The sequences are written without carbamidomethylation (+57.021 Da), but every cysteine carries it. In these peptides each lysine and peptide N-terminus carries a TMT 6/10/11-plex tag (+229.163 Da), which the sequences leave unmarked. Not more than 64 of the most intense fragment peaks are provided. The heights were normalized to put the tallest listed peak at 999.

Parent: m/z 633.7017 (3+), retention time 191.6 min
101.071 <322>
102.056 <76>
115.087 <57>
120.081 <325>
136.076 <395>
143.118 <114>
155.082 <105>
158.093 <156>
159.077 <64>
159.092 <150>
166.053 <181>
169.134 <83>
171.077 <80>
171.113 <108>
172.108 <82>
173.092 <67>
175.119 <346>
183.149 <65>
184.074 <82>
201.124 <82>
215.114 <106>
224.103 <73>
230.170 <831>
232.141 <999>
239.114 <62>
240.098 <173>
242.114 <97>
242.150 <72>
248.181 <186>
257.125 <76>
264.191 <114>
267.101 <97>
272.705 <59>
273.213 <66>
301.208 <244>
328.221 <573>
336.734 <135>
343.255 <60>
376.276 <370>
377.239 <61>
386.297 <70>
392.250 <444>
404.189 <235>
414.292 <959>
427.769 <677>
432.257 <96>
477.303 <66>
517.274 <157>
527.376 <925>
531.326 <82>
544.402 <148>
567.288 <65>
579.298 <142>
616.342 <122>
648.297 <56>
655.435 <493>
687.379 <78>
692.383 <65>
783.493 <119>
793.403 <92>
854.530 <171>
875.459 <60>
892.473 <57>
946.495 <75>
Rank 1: ALLQQAVASTAVLGDGR
Match confidence: high, 99%
Competing matches: none close
PTMs: only the fixed ones; Calculated monoisotopic mass: 1898.0788 Da; Precursor mass error: +2.3 ppm; Share of listed intensity explained: 56%; Backbone bonds with an ion: 14 of 16; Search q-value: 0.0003; Precursor neutral mass: 1898.083 Da; Order not fixed by the main ion series: S9-T10, G14-D15
Labelled peaks:
m/z 101.071: imm. Q
m/z 143.118: internal-AV-CO
m/z 155.082: internal-TA-H2O
m/z 158.093: y1-NH3
m/z 159.077: internal-AS
m/z 171.113: internal-AV
m/z 173.092: internal-TA
m/z 175.119: y1
m/z 215.114: y2-NH3
m/z 230.170: whole tag
m/z 232.141: y2
m/z 242.150: internal-LQ
m/z 257.125: internal-QQ
m/z 273.213: a1
m/z 301.208: b1
m/z 386.297: a2
m/z 404.189: y4
m/z 414.292: b2
m/z 517.274: y5
m/z 527.376: b3
m/z 616.342: y6
m/z 655.435: b4
m/z 687.379: y7
m/z 783.493: b5
m/z 854.530: b6
m/z 875.459: y9
m/z 946.495: y10

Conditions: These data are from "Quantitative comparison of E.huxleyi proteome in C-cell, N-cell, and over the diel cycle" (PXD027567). The sample under study is from Emiliania huxleyi. Peptides were produced with trypsin as the protease. Fragmentation: HCD; instrument: Q Exactive HF.